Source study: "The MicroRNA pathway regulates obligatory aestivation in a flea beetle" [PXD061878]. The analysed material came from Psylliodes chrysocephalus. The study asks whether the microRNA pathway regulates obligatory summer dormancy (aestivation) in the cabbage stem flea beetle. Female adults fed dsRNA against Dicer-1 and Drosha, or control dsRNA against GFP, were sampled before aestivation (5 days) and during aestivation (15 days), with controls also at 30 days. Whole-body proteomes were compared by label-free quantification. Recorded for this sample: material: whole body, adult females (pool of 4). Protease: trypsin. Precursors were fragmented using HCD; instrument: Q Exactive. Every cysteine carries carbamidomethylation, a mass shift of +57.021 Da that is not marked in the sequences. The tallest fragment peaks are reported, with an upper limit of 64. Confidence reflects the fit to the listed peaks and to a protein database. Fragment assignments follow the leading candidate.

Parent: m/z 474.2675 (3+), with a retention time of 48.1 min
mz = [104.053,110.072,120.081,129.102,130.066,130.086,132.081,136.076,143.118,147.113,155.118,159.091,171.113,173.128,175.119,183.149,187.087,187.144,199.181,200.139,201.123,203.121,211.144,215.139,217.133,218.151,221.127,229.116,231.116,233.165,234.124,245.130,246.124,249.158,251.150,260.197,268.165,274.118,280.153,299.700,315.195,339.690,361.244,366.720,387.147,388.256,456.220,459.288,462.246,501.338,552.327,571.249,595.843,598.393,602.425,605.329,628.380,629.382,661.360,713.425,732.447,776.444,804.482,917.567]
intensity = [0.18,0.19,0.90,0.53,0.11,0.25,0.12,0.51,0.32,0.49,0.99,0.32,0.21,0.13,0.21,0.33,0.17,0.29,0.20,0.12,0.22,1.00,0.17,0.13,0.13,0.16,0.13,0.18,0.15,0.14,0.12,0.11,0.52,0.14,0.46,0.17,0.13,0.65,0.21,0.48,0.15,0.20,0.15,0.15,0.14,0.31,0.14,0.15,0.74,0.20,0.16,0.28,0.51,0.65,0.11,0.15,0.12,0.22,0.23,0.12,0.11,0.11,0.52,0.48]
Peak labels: 147.113: y1+, 260.197: y2+, 361.244: y3+, 602.425: y5+, 804.482: y7+, 917.567: y8+, 459.288: y8++, 552.327: y9++, 595.843: y10++, 661.360: y11++, 231.116: b2+, 129.102: y1-H2O+, 130.086: y1-NH3+, 203.121: a2+, 104.053: immonium M, 159.091: immonium W
ID: VMSWLSDKITLK (almost certain)
Calculated monoisotopic mass: 1419.7796 Da
Explained intensity: 30%
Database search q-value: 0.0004
Protein's organism: Psylliodes chrysocephalus
Precursor neutral mass: 1419.781 Da
Residues the ladder does not order: S6-D7, K8-I9